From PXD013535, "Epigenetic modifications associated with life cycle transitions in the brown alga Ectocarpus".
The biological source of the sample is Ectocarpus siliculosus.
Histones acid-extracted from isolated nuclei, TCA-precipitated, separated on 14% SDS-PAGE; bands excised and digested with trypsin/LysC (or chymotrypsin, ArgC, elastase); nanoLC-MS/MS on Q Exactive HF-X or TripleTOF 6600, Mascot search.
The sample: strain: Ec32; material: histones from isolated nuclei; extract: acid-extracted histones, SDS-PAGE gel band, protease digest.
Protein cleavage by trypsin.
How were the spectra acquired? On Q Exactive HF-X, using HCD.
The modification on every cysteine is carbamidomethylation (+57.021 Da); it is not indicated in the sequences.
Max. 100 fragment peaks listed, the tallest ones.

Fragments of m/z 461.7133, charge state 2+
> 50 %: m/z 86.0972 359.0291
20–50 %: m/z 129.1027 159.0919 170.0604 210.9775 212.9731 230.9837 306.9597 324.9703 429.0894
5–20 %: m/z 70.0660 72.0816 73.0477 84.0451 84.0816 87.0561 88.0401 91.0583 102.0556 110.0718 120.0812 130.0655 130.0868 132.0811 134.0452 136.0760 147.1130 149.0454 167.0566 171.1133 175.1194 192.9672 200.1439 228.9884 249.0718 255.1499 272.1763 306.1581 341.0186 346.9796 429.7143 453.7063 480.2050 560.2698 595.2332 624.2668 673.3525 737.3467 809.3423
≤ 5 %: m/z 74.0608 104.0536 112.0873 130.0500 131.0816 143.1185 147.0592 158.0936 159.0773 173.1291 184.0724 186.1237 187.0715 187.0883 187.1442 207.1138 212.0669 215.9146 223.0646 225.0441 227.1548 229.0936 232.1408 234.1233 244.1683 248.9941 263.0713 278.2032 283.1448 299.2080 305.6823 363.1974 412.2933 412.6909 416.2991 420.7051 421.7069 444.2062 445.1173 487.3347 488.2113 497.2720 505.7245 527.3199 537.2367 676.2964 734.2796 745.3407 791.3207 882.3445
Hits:
1. LGKLDM[Oxidation]DD (prob. 0.90)
Chemical formula: C37H63N9O16S | Matched intensity: 15% | Bonds covered: 7 of 7 | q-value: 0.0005 | Species: Ectocarpus siliculosus | Neutral mass: 921.412 Da | Specificity: one end was not made by the enzyme | Order taken from the database: none
Ion assignments: K-NH3 immonium = 84.0816; L/I immonium = 86.0972; D immonium = 88.0401; M immonium = 104.0536; y1 = 134.0452; a2 = 143.1185; b2 = 171.1133; y2 = 249.0718; b3 = 299.2080; b4 = 412.2933; precursor-CH4SO++ = 429.7143; b5 = 527.3199; y7-CH4SO = 745.3407; y7-H2O = 791.3207; y7 = 809.3423